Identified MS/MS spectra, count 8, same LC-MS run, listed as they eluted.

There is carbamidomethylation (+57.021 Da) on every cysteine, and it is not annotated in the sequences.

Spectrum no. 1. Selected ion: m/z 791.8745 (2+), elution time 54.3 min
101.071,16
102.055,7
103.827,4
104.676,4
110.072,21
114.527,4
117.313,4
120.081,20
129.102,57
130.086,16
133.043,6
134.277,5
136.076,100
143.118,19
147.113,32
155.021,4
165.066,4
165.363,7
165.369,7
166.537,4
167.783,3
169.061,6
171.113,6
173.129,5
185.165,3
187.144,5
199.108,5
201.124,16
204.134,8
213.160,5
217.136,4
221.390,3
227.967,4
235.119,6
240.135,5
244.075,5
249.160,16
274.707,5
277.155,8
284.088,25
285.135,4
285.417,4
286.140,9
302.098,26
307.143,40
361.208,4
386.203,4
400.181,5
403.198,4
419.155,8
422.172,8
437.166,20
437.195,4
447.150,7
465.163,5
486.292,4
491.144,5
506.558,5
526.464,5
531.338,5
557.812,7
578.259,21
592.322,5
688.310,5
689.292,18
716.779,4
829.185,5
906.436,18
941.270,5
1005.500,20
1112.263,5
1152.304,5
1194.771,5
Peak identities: y1 +K = 147.113; y2 +C = 307.143; y3 +D = 422.172; y5 +GV = 578.259; y8 +SIQ = 906.436; b3 +EGD = 302.098; b4 +Y = 465.163; b9 = 1005.500; y1-18 = 129.102; y1-17 = 130.086; y6-18 = 688.310; y6-17 = 689.292; b2-18 = 169.061; b3-18 = 284.088; b4-18 = 447.150; a1 = 102.055; a4 = 437.166; internal SI-28 = 173.129; internal IV-28 = 185.165; internal SI = 201.124; internal IV = 213.160; internal YI-28 = 249.160; internal YI = 277.155; internal SIQG = 386.203; internal QGVD = 400.181; imm(Q) = 101.071; imm(C(cam)) = 133.043; imm(Y) = 136.076
Sequence: EGDYIVSIQGVDCK (high, 99%)
Chemical formula: C67H107N17O25S
Mass error: -0.0 ppm
Observed mass: 1581.734 Da

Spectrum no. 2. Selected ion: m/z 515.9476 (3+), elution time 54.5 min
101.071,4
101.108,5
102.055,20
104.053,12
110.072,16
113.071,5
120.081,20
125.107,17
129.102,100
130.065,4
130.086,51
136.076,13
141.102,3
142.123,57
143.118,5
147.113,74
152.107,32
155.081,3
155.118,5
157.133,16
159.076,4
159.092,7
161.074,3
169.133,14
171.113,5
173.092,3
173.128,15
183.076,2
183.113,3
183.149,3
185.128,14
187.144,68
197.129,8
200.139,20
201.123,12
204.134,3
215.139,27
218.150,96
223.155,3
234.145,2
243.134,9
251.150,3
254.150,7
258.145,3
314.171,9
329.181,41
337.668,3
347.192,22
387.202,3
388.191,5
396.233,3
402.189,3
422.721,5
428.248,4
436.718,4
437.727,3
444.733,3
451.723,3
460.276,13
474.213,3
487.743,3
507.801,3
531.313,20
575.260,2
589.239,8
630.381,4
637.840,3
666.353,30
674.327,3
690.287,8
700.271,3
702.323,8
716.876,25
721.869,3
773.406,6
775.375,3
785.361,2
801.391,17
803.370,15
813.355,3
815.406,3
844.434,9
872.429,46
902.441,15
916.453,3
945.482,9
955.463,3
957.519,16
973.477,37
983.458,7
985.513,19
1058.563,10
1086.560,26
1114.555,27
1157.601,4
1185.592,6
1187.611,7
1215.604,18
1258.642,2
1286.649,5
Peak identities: y1 +K = 147.113; y2 +A = 218.150; y3 +E = 347.192; y4 +I = 460.276; y5 +A = 531.313; y6 +V = 630.381; y9(2+) +RDL = 507.801; y11(2+) +ME = 637.840; y12(2+) +G = 666.353; y13(2+) +T = 716.876; b2 +LT = 215.139; b7 = 803.370; b7(2+) = 402.189; b8 +L = 916.453; b10 +VA = 1086.560; y1-18 = 129.102; y1-17 = 130.086; y2-18 = 200.139; y2-17 = 201.123; y3-18 = 329.181; b2-18 = 197.129; b3-18 = 254.150; b7-18 = 785.361; a2 = 187.144; a7 = 775.375; a10 = 1058.563; internal VA-28 = 143.118; internal AI-28 = 157.133; internal TG = 159.076; internal VA = 171.113; internal AI = 185.128; internal IE = 243.134; internal AIE = 314.171; internal GMER = 474.213; imm(K) = 101.108; imm(E) = 102.055; imm(M) = 104.053
Sequence: LTGMERDLVAIEAK (high, 99%)
Chemical formula: C66H116N18O22S
Mass error: -1.5 ppm
Observed mass: 1544.821 Da

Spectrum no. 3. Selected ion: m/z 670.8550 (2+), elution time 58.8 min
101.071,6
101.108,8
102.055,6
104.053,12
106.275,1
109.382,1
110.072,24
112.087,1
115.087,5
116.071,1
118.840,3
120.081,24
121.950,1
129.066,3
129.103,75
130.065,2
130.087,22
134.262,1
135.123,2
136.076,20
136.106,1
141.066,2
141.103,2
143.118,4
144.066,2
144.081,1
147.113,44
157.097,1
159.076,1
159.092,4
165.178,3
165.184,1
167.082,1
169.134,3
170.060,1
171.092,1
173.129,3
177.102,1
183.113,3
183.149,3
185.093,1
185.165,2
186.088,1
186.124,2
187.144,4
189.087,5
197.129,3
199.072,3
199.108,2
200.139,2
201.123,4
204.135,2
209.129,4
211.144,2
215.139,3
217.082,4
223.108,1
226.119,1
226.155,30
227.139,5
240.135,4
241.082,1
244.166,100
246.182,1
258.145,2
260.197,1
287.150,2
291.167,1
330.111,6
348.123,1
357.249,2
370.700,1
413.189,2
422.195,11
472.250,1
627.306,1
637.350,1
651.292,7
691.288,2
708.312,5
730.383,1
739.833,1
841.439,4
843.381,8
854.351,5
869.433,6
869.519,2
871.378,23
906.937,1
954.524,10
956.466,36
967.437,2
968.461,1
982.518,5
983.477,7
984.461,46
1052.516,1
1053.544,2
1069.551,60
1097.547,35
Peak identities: y1 +K = 147.113; y2 +P = 244.166; y3 +L = 357.249; b2 +DT = 217.082; b3 +M = 348.123; b5 +FR = 651.292; b6 +G = 708.312; b7 +Y = 871.378; b8 +L = 984.461; b9 +L = 1097.547; y1-18 = 129.103; y1-17 = 130.087; y2-18 = 226.155; y2-17 = 227.139; b2-18 = 199.072; b3-18 = 330.111; b6-17 = 691.288; b7-17 = 854.351; b8-17 = 967.437; a2 = 189.087; a7 = 843.381; a8 = 956.466; a9 = 1069.551; internal LP-28 = 183.149; internal LP = 211.144; imm(K) = 101.108; imm(M) = 104.053; imm(R-17) = 112.087; imm(F) = 120.081; imm(Y) = 136.076
Sequence: DTMFRGYLLPK (high, 98%)
Chemical formula: C62H97N15O16S
Mass error: -0.3 ppm
Observed mass: 1339.695 Da

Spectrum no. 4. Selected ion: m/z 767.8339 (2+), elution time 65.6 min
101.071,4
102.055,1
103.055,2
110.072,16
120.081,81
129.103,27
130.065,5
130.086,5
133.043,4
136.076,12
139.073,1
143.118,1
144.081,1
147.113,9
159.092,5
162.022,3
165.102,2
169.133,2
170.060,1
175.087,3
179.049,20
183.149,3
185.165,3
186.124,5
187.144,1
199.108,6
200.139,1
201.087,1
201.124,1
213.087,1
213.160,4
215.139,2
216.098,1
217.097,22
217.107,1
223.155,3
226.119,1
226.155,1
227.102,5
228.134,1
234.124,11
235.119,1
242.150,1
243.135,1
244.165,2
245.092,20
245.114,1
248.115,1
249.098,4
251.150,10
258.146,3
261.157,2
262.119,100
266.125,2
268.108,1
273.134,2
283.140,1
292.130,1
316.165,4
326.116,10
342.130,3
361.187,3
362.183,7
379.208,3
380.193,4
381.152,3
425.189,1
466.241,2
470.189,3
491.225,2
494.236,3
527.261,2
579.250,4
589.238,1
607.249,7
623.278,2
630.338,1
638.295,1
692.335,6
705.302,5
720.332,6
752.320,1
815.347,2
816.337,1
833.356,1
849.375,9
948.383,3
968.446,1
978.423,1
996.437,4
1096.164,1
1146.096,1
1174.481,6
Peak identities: y1 +C = 179.049; y2 +F = 326.116; y5 +HLE = 705.302; y6 +Q = 833.356; y7 +D = 948.383; y9 +PE = 1174.481; b2 +FN = 262.119; b3 +V = 361.187; y6-18 = 815.347; y6-17 = 816.337; b2-17 = 245.092; a2 = 234.124; internal PE-28 = 199.108; internal LE-28 = 215.139; internal HL-28 = 223.155; internal PE = 227.102; internal LE = 243.135; internal HL = 251.150; internal QH = 266.125; internal PED = 342.130; internal HLE-18 = 362.183; internal QHL = 379.208; internal HLE = 380.193; internal DQH = 381.152; internal PEDQ = 470.189; internal DQHL = 494.236; internal HLEF = 527.261; internal PEDQH = 607.249; internal PEDQHL = 720.332; imm(Q) = 101.071; imm(E) = 102.055; imm(H) = 110.072; imm(F) = 120.081; imm(C(cam)) = 133.043
Sequence: FNVPEDQHLEFC (high, 99%)
Chemical formula: C68H95N17O22S
Mass error: -1.7 ppm
Observed mass: 1533.653 Da

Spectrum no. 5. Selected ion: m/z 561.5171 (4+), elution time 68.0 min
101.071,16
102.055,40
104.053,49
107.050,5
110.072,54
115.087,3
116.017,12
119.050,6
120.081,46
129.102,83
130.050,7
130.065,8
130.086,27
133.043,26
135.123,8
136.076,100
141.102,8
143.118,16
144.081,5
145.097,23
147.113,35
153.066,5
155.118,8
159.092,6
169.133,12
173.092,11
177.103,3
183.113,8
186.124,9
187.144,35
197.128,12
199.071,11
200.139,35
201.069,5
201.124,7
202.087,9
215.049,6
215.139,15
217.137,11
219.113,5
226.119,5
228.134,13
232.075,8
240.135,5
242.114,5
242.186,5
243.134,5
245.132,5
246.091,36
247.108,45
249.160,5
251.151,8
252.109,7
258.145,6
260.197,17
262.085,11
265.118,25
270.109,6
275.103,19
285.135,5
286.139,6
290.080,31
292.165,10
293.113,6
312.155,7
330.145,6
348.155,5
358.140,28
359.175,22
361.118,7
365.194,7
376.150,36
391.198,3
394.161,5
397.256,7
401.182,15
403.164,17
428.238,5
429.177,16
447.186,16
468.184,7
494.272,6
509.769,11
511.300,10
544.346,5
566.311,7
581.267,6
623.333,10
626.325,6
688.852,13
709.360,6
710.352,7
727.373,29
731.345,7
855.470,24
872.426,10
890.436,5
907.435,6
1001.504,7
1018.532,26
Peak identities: y1 +K = 147.113; y2 +L = 260.197; y3 +H = 397.256; y4 +N = 511.300; y5 +D = 626.325; y6 +T = 727.373; y7 +K = 855.470; y7(2+) = 428.238; y8 +Y = 1018.532; y8(2+) = 509.769; y9(2+) +I = 566.311; y10(2+) +N = 623.333; y11(2+) +M = 688.852; b2 +EY = 293.113; b3 +T = 394.161; y1-18 = 129.102; y1-17 = 130.086; y2-18 = 242.186; y4-17 = 494.272; y6-18 = 709.360; y6-17 = 710.352; y8-17 = 1001.504; b2-18 = 275.103; b3-18 = 376.150; b4-18 = 447.186; a1 = 102.055; a2 = 265.118; internal TA-28 = 145.097; internal TA = 173.092; internal NI-28 = 200.139; internal EL-28 = 215.139; internal LM-28 = 217.137; internal NI = 228.134; internal AC = 232.075; internal EL = 243.134; internal LM = 245.132; internal MN = 246.091; internal HL = 251.151; internal NH = 252.109; internal CE-28 = 262.085; internal CE = 290.080; internal YK = 292.165; internal LMN = 359.175; internal ACE = 361.118; internal NHL = 365.194; internal NIY = 391.198; internal CEL = 403.164; internal TDNH = 468.184; imm(M) = 104.053; imm(H) = 110.072; imm(C(cam)) = 133.043; imm(Y) = 136.076
Sequence: EYTACELMNIYKTDNHLK (high, 99%)
Chemical formula: C97H151N25O32S2
Mass error: -0.2 ppm
Observed mass: 2242.039 Da

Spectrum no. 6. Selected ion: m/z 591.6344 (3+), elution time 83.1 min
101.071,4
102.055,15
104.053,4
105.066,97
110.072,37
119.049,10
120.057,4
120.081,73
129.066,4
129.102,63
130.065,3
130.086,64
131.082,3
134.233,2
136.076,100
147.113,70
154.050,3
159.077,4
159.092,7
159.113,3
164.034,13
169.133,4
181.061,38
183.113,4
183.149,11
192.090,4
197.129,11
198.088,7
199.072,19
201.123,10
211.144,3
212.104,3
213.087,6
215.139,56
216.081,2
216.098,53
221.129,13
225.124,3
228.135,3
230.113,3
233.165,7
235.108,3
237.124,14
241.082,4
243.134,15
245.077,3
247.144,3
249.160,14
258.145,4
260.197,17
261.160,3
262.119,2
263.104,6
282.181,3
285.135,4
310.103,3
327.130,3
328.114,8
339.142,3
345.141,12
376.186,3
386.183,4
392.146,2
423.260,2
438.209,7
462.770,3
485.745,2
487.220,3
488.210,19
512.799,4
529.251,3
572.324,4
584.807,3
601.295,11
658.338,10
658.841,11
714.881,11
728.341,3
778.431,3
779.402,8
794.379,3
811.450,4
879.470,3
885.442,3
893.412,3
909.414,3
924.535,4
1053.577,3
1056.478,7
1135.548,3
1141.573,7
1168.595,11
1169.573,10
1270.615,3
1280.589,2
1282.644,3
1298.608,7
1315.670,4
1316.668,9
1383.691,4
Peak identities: y1 +K = 147.113; y2 +I = 260.197; y3 +Y = 423.260; y6 +RMT = 811.450; y7 +I = 924.535; y7(2+) = 462.770; y8 +E = 1053.577; y9 +D = 1168.595; y9(2+) = 584.807; y10 +F = 1315.670; y10(2+) = 658.338; y11(2+) +L = 714.881; y12(2+) +E = 779.402; b2 +SQ = 216.098; b3 +E = 345.141; y1-18 = 129.102; y1-17 = 130.086; b2-18 = 198.088; b2-17 = 199.072; b3-18 = 327.130; b3-17 = 328.114; internal EL-28 = 215.139; internal EL-18 = 225.124; internal LF-28 = 233.165; internal FD-28 = 235.108; internal EL = 243.134; internal DE = 245.077; internal LF = 261.160; internal FD = 263.104; internal LFD = 376.186; internal FDE = 392.146; imm(Q) = 101.071; imm(E) = 102.055; imm(M) = 104.053; imm(F) = 120.081; imm(Y) = 136.076; y10(2+) M+1 = 658.841
Sequence: SQELFDEIRMTYIK (high, 99%)
Chemical formula: C79H125N19O25S
Mass error: -0.1 ppm
Observed mass: 1771.881 Da

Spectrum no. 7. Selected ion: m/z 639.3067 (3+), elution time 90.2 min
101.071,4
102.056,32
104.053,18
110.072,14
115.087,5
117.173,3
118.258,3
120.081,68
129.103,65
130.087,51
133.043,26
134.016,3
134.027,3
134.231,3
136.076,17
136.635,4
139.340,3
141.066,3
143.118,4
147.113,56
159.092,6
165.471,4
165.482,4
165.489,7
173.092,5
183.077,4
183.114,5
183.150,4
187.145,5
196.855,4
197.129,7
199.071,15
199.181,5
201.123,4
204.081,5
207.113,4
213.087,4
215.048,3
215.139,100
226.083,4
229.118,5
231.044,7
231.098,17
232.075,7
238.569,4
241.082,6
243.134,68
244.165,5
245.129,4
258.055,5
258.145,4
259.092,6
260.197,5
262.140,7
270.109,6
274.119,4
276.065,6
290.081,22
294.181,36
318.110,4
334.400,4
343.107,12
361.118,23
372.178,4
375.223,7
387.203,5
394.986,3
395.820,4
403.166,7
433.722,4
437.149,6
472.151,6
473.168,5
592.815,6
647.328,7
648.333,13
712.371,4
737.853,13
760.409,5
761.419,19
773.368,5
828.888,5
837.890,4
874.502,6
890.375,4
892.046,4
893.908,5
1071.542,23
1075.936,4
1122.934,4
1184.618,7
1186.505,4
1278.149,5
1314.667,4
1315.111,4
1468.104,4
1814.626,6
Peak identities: y1 +K = 147.113; y2 +F = 294.181; y9 = 1071.542; y10 +I = 1184.618; y10(2+) = 592.815; b2 +IE = 243.134; b3 +E = 372.178; y1-18 = 129.103; y1-17 = 130.087; y11-18(2+) = 648.333; a2 = 215.139; internal AC-28 = 204.081; internal EE-28 = 231.098; internal AC = 232.075; internal EE-18 = 241.082; internal EE = 259.092; internal CE = 290.081; internal EAC-18 = 343.107; internal EAC = 361.118; internal CEI = 403.166; imm(E) = 102.056; imm(M) = 104.053; imm(F) = 120.081; imm(C(cam)) = 133.043; imm(Y) = 136.076
Sequence: IEEACEIYARAANMFK (fairly high, 90%)
Chemical formula: C83H130N22O26S2
Mass error: +0.8 ppm
Observed mass: 1914.898 Da

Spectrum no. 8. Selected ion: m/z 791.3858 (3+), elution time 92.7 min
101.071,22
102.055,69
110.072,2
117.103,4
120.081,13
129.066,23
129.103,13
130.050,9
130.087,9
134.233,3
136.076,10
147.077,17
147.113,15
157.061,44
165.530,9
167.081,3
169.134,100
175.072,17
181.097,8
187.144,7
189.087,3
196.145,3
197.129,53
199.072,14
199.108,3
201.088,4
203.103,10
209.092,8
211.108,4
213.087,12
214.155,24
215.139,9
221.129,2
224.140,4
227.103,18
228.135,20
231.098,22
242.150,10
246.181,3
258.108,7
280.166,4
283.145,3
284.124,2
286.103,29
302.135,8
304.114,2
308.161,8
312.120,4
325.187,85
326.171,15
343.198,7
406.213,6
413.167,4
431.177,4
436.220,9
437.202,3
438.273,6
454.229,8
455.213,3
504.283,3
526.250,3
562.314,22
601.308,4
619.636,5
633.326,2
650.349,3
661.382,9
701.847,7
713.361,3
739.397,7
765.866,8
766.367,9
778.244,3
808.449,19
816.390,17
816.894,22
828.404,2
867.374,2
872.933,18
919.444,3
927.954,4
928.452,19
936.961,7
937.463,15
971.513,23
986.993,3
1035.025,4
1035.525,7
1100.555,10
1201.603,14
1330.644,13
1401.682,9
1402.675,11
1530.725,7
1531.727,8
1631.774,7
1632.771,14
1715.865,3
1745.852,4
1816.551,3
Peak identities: y1 +K = 147.113; y2 +V = 246.181; y3 +C = 406.213; y4 +R = 562.314; y5 +V = 661.382; y6 +F = 808.449; y7 +Y = 971.513; y8 +E = 1100.555; y9 +T = 1201.603; y9(2+) = 601.308; y10 +E = 1330.644; y11 +A = 1401.682; y12 +E = 1530.725; y12(2+) = 765.866; y13 +T = 1631.774; y13(2+) = 816.390; y14(2+) +L = 872.933; y15(2+) +Q = 936.961; y17(2+) +PV = 1035.025; b2 +SS = 175.072; b3 +E = 304.114; y1-18 = 129.103; y1-17 = 130.087; y15-18(2+) = 927.954; y15-17(2+) = 928.452; b2-18 = 157.061; b3-18 = 286.103; a2 = 147.077; internal TEA-18 = 284.124; internal TEA = 302.135; internal EPV-18 = 308.161; internal PVQ = 325.187; internal EPV = 326.171; internal QLT = 343.198; internal TEAE = 431.177; internal PVQL = 438.273; internal EPVQ = 454.229; imm(Q) = 101.071; imm(E) = 102.055; imm(F) = 120.081; imm(Y) = 136.076; y12(2+) M+1 = 766.367; y13(2+) M+1 = 816.894; y15(2+) M+1 = 937.463; y17(2+) M+1 = 1035.525; y11 M+1 = 1402.675; y12 M+1 = 1531.727
Sequence: SSEPVQLTEAETEYFVRCVK (high, 99%)
Chemical formula: C103H162N26O36S
Mass error: -0.4 ppm
Observed mass: 2371.136 Da

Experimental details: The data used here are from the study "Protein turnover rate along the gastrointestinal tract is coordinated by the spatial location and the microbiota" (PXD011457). Sample origin: Mus musculus. The study measures protein turnover and expression of intestinal epithelial cell proteins in mice by in vivo stable isotope labelling over time. Five intestinal segments are compared, and germ-free mice are compared with conventionally raised mice. Recorded for this sample: fraction: SAX fraction pH 3. The digestion used trypsin. Peptide fragmentation: HCD.